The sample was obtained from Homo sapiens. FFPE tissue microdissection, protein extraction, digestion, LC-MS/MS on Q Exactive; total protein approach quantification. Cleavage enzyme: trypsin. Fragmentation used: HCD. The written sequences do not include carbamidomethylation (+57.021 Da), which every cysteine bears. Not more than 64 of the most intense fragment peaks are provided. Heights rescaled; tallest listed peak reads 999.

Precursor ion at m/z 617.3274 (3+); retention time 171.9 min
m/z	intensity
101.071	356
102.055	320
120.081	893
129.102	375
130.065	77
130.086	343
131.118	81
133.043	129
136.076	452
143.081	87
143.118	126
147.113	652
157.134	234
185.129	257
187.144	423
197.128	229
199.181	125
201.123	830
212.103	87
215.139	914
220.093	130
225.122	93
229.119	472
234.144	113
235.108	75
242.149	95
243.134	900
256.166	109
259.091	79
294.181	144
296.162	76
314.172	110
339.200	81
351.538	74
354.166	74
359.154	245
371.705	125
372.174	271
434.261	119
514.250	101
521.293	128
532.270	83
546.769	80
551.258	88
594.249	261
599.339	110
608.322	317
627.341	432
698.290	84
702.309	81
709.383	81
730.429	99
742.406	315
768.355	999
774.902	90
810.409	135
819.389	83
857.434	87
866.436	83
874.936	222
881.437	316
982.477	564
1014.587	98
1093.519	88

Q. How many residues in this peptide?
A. Length: 17 residues.

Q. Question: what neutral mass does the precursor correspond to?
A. Evaluating 3 × (m/z − 1.00728) gives 1848.960 Da.

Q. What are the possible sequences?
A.
1) LEELAALQTLCSSSISK (0.99)

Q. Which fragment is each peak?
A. {"147.113": "y1 +K", "234.144": "y2 +S", "434.261": "y4 +SI", "521.293": "y5 +S", "608.322": "y6 +S", "768.355": "y7 +C", "881.437": "y8 +L", "982.477": "y9 +T", "243.134": "b2 +LE", "372.174": "b3 +E", "627.341": "b6 +LAA", "129.102": "y1-H2O", "130.086": "y1-NH3", "1093.519": "y10-NH3", "546.769": "y10-H2O++", "225.122": "b2-H2O", "354.166": "b3-H2O", "215.139": "a2", "599.339": "a6", "143.081": "internal AA", "157.134": "internal LA-CO", "185.129": "internal LA", "201.123": "internal SI", "242.149": "internal LQ", "256.166": "internal LAA", "259.091": "internal EE", "296.162": "internal ELA-H2O", "314.172": "internal ELA", "101.071": "Imm-Q", "102.055": "Imm-E", "133.043": "Imm-C(cam)"}

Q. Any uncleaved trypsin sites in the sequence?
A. It has none.